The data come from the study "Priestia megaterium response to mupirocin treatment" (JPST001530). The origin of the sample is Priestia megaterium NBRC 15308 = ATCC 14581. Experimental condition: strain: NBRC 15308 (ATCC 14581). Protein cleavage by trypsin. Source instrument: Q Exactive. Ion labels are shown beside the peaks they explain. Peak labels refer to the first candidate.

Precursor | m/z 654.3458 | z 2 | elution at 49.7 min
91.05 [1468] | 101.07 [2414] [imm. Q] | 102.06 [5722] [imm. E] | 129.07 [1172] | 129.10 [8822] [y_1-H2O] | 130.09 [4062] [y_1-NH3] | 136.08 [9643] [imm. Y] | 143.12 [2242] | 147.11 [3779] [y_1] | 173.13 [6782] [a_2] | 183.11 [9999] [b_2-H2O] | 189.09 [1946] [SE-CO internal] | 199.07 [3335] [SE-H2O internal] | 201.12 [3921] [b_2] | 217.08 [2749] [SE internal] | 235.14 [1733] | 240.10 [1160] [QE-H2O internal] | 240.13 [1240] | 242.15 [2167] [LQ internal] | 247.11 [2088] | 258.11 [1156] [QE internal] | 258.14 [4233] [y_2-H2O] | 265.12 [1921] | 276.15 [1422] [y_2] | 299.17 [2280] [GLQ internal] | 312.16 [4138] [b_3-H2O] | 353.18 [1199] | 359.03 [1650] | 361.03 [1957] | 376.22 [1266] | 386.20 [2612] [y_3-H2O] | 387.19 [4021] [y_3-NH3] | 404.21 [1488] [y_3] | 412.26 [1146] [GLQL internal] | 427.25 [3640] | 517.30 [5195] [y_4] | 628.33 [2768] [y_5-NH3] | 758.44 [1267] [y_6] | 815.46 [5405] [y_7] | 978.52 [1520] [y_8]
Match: ISEYGLQLQEK
Confidence: toss-up, 50%
Close rivals: LSEYGLQLQEK [toss-up, 50%]
These differ only by I and L, which have the same mass.